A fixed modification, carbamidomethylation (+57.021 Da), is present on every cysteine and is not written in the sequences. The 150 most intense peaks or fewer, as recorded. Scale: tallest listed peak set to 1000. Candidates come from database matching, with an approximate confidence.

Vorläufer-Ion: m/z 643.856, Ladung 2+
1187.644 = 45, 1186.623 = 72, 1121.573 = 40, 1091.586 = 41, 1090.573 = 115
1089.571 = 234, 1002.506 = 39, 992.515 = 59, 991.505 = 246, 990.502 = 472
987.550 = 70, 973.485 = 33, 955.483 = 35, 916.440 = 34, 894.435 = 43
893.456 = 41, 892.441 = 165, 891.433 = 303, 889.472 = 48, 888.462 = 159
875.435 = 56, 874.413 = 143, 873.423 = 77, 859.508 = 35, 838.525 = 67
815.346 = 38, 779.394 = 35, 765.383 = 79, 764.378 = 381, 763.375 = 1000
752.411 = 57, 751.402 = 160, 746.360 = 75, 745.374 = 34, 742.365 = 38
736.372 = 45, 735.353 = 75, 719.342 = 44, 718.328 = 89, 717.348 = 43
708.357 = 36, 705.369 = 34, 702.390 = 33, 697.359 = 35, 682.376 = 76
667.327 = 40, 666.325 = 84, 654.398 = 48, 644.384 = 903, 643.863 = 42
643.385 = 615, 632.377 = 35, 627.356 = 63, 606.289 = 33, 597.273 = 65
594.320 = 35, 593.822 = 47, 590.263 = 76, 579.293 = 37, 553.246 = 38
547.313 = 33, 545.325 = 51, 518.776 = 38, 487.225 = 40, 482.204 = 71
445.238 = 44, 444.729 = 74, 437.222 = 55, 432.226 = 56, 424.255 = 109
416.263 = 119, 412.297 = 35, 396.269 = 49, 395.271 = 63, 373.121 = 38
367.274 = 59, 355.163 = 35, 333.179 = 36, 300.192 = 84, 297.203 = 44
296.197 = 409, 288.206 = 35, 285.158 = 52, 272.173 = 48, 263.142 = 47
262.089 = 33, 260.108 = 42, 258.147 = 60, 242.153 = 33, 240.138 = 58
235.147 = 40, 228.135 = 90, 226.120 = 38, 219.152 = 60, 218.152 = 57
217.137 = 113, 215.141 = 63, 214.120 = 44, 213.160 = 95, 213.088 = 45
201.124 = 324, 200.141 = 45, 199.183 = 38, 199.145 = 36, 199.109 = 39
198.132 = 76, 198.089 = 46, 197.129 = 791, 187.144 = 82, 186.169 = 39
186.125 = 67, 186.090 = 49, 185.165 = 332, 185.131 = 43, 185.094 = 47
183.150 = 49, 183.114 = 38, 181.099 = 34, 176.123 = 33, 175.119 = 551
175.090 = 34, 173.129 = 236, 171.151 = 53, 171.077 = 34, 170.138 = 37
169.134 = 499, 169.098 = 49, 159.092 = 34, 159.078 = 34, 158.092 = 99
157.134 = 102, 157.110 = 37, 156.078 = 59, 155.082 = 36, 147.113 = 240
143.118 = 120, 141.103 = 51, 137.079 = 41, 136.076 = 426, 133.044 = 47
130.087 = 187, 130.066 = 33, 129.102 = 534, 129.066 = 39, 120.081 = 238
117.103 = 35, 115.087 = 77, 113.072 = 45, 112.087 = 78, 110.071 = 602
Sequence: VPVVQPSFGAER picked at isotope +1, probability 90%
Mods: none
Bond coverage: 9 of 11
Measured neutral mass: 1285.697 Da (M+1 peak)
Residues the ladder does not order: G9-E11
Peaks accounted for: y1+ at 175.119, y4+ at 432.226, y5+ at 579.293, y6+ at 666.325, y7+ at 763.375, y8+ at 891.433, y9+ at 990.502, y10+ at 1089.571, y11+ at 1186.623, y11++ at 593.822, b2+ at 197.129, b3+ at 296.197, y1-H2O+ at 157.110, y1-NH3+ at 158.092, y8-H2O+ at 873.423, y8-NH3+ at 874.413, a2+ at 169.134, internal GA at 129.066, internal VV-CO at 171.151, internal PS at 185.094, internal VV at 199.145, internal VQ-CO at 200.141, internal QP at 226.120, internal VQ at 228.135, internal PVVQ at 424.255, imm. R-NH3 at 112.087, imm. F at 120.081, a2+ iso1 at 170.138, y1+ iso1 at 176.123, b2+ iso1 at 198.132, b3+ iso1 at 297.203, y11++ iso1 at 594.320, y6+ iso1 at 667.327, y7+ iso1 at 764.378, y7+ iso2 at 765.383, y8+ iso1 at 892.441, y9+ iso1 at 991.505, y9+ iso2 at 992.515, y10+ iso1 at 1090.573

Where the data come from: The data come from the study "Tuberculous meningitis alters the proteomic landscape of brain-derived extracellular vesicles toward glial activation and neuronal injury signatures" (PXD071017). Species sampled: Oryctolagus cuniculus. Sample conditions: material: brain-derived extracellular vesicles. The digestion used trypsin. Instrument = Orbitrap Exploris 240.